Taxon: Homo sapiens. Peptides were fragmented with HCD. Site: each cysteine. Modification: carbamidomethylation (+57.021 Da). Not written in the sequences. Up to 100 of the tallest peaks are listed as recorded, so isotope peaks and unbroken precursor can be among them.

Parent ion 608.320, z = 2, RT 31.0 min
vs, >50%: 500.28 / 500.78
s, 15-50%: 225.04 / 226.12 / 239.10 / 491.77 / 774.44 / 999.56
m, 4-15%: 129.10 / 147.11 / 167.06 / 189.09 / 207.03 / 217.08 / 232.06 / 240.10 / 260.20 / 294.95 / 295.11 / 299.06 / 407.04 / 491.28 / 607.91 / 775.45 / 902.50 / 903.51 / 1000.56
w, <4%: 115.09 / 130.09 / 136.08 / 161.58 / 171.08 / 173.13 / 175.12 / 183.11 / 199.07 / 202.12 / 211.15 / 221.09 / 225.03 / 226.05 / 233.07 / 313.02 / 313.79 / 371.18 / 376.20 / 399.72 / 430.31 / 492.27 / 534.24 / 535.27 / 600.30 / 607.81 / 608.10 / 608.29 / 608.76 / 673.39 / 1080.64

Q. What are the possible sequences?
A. TDPQTNEGILK
Conf.: very strong

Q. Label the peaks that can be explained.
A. 500.28 [y9++] | 500.78 [y9++ isotope] | 774.44 [y7+] | 491.77 [y9-NH3++] | 226.12 [internal PQ] | 999.56 [y9+] | 491.28 [y9-H2O++] | 1000.56 [y9+ isotope] | 902.50 [y8+] | 775.45 [y7+ isotope] | 260.20 [y2+] | 147.11 [y1+] | 189.09 [a2+] | 217.08 [b2+] | 129.10 [y1-H2O+] | 673.39 [y6+] | 430.31 [y4+] | 492.27 [y9-NH3++ isotope] | 130.09 [y1-NH3+] | 199.07 [b2-H2O+]

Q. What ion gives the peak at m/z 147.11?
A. The ion observed at m/z 147.11 is y1+. It represents the last residue (K), charge 1+.

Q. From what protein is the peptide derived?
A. Desmoglein-4 (DSG4, Q86SJ6), residues 322 to 332.

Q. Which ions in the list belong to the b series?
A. b2.

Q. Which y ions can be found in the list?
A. y1, y2, y4, y6, y7, y8 and y9.